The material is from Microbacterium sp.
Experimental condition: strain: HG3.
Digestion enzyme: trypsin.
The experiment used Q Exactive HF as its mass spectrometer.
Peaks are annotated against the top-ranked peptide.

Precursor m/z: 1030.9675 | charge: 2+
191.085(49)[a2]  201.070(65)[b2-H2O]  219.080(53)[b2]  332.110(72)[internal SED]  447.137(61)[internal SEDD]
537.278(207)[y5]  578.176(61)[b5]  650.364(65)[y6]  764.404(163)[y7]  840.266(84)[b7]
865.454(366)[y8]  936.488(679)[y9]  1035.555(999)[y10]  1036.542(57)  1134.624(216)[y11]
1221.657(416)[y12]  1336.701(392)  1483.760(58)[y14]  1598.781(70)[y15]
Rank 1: MSEDDFDSVVATNLGGTFR [0.99]
Chemical formula: C87H133N23O33S
Theoretical neutral mass: 2059.9157 Da
Mass error: +2.3 ppm
Cleavages seen: 11 of 18
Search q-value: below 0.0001
Neutral mass: 2059.920 Da
Order taken from the database: M1-S2, E3-D4, F6-D7, G15-R19